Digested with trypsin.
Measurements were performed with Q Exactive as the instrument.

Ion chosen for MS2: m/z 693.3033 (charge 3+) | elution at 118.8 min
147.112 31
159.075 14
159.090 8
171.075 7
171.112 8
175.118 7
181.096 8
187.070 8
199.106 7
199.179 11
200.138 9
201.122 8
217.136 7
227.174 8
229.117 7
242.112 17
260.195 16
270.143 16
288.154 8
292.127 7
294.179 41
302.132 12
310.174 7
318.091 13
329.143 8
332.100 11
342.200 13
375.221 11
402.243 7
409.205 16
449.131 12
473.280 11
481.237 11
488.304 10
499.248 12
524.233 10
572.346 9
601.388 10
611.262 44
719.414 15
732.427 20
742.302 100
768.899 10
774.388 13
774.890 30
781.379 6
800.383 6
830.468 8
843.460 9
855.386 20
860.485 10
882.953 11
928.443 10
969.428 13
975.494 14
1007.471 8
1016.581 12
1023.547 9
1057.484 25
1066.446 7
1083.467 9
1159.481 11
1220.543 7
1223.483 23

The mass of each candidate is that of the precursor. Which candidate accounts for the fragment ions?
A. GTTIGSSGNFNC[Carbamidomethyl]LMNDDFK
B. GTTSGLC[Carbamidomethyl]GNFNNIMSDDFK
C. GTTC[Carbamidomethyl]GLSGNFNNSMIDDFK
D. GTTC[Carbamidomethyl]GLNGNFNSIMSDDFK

Selected: B, GTTSGLC[Carbamidomethyl]GNFNNIMSDDFK. Series b and y, matched ions: 5 for A, 10 for B, 8 for C and 8 for D.

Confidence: confident
Marked peaks: 147.112 (y1); 294.179 (y2); 409.205 (y3); 524.233 (y4); 611.262 (y5); 742.302 (y6); 855.386 (y7); 969.428 (y8); 1083.467 (y9); 159.075 (b2); 1066.446 (y9-NH3); 242.112 (b3-H2O); 329.143 (b4-H2O); 499.248 (b6-H2O); 318.091 (SDD internal); 332.100 (C[Carbamidomethyl]GN internal); 449.131 (MSDD internal)